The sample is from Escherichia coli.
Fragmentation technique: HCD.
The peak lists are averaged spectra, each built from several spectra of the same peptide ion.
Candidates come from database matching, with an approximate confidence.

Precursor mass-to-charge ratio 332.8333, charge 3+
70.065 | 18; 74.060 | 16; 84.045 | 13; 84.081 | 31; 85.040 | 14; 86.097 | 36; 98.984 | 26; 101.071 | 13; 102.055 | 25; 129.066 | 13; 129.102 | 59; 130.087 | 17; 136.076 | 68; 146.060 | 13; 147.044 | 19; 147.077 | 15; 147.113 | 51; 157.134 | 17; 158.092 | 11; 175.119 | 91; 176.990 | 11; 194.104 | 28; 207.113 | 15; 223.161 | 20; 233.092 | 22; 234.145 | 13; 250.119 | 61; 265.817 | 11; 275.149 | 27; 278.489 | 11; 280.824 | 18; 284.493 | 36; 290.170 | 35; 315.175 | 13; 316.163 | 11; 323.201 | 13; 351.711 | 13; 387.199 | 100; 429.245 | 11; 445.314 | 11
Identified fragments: 147.113: y1; 74.060: y1++; 445.314: y4; 223.161: y4++; 323.201: y6++; 351.711: y7++; 129.102: y1-H2O; 130.087: y1-NH3; 84.045: imm. E-H2O; 84.081: imm. K-NH3; 86.097: imm. L/I; 102.055: imm. E
Candidate peptides: {"M(ox)M(ox)GAEGLKK": "confident, 99%"}
Monoisotopic mass: 995.4780 Da | Explained intensity: 29% | Bonds covered: 4 of 8 | Protein match: Glycine dehydrogenase (decarboxylating) (gcvP, P33195) | Location: 772-780 | Residues the ladder does not order: A4-E5, G6-K8